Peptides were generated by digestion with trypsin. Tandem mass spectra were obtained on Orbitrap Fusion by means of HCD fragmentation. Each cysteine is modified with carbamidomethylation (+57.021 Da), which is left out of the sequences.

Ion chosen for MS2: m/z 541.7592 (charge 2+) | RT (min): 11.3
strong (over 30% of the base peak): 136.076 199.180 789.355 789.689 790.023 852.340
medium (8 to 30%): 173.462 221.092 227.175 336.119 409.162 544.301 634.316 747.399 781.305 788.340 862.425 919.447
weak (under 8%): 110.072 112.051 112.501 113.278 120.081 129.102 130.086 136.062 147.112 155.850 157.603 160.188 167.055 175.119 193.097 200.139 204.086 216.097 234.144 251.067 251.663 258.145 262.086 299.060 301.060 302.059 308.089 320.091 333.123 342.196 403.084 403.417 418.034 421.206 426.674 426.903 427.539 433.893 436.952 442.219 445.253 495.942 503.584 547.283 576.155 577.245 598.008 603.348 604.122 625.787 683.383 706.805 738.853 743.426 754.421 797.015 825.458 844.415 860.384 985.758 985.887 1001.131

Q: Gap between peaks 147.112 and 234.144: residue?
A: Taking the difference yields 87.032, in agreement with serine (S), residue mass 87.032.

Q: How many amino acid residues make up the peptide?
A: Length: 10 residues.

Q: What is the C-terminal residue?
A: Lysine (K)

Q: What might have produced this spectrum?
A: YGDLSNQASK, high, 99%

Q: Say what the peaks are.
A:
129.102: y_1-18
130.086: y_1-17
136.076: imm(Y)
147.112: y_1
193.097: a_2
221.092: b_2
234.144: y_2
336.119: b_3
547.283: y_5
634.316: y_6
747.399: y_7
844.415: y_8-18
862.425: y_8
919.447: y_9